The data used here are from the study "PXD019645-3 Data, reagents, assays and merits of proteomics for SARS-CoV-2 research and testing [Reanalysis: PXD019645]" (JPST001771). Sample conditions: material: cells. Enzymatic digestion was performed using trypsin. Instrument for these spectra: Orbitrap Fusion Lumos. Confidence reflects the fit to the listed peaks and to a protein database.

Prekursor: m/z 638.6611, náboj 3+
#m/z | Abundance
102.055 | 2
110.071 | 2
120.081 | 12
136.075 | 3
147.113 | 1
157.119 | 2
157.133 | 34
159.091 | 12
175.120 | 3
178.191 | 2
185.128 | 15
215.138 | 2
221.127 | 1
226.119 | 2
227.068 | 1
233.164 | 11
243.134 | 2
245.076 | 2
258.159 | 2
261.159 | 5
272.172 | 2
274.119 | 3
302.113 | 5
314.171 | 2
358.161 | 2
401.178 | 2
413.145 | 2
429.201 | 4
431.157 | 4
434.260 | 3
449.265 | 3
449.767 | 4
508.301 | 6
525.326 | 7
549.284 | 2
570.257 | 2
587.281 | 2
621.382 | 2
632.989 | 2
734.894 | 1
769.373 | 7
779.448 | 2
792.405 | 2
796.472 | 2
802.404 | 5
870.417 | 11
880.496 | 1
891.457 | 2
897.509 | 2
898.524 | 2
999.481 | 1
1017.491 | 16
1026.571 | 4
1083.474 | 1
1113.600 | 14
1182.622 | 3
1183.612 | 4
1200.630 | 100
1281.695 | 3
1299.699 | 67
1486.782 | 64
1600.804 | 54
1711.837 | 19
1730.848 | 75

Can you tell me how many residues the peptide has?
17 residues long.

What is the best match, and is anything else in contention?
1) ALEDWVSSETSALPRPR - 0.99

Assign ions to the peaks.
102.055 [Imm-E] | 157.133 [a2] | 159.091 [Imm-W] | 175.120 [y1] | 185.128 [b2] | 215.138 [internal-LE-CO] | 227.068 [internal-ED-H2O] | 243.134 [internal-LE] | 245.076 [internal-ED] | 272.172 [y2] | 274.119 [internal-DW-CO] | 302.113 [internal-DW] | 314.171 [b3] | 358.161 [internal-LED] | 401.178 [internal-DWV] | 413.145 [internal-EDW-H2O] | 429.201 [b4] | 431.157 [internal-EDW] | 449.265 [y8^2] | 508.301 [y4-NH3] | 525.326 [y4] | 621.382 [y5-NH3] | 632.989 [prec-NH3^3] | 779.448 [y7-NH3] | 792.405 [y14-NH3^2] | 796.472 [y7] | 880.496 [y8-NH3] | 1026.571 [y9] | 1113.600 [y10] | 1182.622 [y11-H2O] | 1183.612 [y11-NH3] | 1200.630 [y11] | 1281.695 [y12-H2O] | 1299.699 [y12] | 1600.804 [y14] | 1711.837 [y15-H2O]